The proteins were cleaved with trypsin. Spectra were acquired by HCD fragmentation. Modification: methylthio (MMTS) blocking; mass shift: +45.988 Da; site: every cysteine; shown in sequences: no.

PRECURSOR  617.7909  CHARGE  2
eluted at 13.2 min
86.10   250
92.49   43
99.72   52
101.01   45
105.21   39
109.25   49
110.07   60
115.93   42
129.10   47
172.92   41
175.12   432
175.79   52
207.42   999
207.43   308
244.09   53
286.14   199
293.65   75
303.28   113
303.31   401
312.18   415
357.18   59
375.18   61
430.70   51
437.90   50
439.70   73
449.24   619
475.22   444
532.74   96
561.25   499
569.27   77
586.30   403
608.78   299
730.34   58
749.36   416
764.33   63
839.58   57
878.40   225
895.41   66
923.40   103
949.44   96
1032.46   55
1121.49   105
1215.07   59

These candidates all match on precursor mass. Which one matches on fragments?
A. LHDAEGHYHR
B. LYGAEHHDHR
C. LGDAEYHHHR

C
Totals of matched b and y ions: 5 for A, 5 for B and 16 for C.

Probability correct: 99%
Marked peaks:
- imm L/I, 86.10
- imm H, 110.07
- y1, 175.12
- int GDA, 244.09
- b3, 286.14
- y2, 312.18
- b4, 357.18
- y5++, 375.18
- y6-H2O++, 430.70
- y6++, 439.70
- y3, 449.24
- y7++, 475.22
- y8++, 532.74
- y9++, 561.25
- y4-NH3, 569.27
- y4, 586.30
- p-H2O++, 608.78
- y5, 749.36
- y6, 878.40
- a8, 895.41
- b8, 923.40
- y7, 949.44
- y9, 1121.49